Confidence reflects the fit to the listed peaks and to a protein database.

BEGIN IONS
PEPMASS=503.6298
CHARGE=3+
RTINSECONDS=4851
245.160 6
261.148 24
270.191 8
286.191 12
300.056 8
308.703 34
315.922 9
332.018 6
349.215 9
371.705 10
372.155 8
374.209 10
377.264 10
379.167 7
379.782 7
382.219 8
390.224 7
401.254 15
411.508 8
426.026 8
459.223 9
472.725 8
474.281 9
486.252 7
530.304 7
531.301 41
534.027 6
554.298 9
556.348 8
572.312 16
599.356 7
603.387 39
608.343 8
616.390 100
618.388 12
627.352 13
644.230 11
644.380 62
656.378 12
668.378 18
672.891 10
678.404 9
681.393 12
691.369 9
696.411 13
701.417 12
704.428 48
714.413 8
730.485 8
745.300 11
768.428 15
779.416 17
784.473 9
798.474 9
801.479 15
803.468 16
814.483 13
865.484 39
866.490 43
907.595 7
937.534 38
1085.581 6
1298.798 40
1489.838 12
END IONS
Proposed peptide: FGIRGIPTLM[Oxidation]LFK
Match probability: 0.99
Modifications: oxidation on M10 | Elemental formula: C72H117N17O16S | Precursor error: +6.0 ppm | Intensity explained: 49% | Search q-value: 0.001
Peak identities:
554.298	y4+
768.428	y6+
865.484	y7+
681.393	y12++
474.281	b4+
531.301	b5+
644.380	b6+
608.343	b11++
603.387	y5-CH4SO+
704.428	y6-CH4SO+
801.479	y7-CH4SO+
672.891	y12-NH3++
627.352	b6-NH3+
1085.581	b10-NH3+
616.390	a6+
374.209	int LM[Oxidation]L
459.223	int PTLM[Oxidation]
572.312	int PTLM[Oxidation]L
866.490	y7+ 13C

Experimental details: Digested with trypsin. Instrument used: timsTOF Pro.